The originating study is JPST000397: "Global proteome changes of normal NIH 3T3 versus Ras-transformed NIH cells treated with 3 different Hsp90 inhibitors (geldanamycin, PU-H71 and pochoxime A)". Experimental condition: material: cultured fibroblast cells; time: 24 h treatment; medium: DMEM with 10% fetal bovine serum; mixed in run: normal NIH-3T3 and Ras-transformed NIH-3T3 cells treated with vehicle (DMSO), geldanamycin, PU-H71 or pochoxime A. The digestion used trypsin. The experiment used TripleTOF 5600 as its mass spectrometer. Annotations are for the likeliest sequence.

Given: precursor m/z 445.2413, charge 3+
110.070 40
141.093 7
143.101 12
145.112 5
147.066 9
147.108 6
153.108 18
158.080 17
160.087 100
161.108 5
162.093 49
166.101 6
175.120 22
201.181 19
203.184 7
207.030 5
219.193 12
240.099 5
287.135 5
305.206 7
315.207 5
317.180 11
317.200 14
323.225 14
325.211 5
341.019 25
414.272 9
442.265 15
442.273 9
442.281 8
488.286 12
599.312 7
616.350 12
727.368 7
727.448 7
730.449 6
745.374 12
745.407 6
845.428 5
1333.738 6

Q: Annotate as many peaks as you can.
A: 175.120: y1 +R, 488.286: y4 +AIE, 616.350: y5 +Q, 745.374: y6 +E, 442.273: b1 +[iTRAQ8plex]-H, 287.135: y2-NH3, 599.312: y5-NH3, 727.368: y6-H2O, 414.272: a1, 110.070: immonium H

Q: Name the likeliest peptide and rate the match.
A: [iTRAQ8plex]-HFEQAIER (confident)

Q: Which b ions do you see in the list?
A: b1.

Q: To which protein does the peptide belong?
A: Mitochondrial inner membrane m-AAA protease component AFG3L1 (Afg3l1, Q920A7), residues 536 to 543 (other genes whose proteins hold it: 1).

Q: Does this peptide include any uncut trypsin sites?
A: None present.